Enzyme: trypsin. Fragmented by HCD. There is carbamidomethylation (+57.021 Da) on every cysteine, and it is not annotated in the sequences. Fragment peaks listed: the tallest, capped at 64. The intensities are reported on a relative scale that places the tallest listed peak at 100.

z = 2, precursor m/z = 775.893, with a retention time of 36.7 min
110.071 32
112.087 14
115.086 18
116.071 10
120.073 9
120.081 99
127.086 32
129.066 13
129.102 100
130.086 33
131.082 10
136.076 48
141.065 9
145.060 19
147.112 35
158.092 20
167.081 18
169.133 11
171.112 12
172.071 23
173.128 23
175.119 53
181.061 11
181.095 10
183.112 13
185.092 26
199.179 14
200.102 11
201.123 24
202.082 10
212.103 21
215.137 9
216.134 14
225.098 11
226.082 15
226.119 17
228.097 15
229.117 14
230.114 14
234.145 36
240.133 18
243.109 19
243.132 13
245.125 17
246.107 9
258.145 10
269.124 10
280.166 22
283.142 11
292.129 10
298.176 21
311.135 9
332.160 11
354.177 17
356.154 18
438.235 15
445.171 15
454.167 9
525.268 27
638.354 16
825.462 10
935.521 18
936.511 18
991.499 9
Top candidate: SGTQNQPSLLSGFSK
P(correct): 0.99
Elemental formula: C66H107N19O24 | Cleavages seen: 8 of 14 | Peptide ends: one end was not made by the enzyme | Order not fixed by the main ion series: S1-G2, Q4-Q6, P7-L9, G12-F13
What each peak is:
ion	m/z
F immonium	120.081
y1-H2O	129.102
y1-NH3	130.086
b2	145.060
y1	147.112
y2-H2O	216.134
b3-H2O	228.097
y2	234.145
internal LSG-H2O	240.133
b3	246.107
internal LSG	258.145
internal PSL-H2O	280.166
internal SGF	292.129
internal PSL	298.176
b4-H2O	356.154
y4	438.235
y5	525.268
y6	638.354
y9	935.521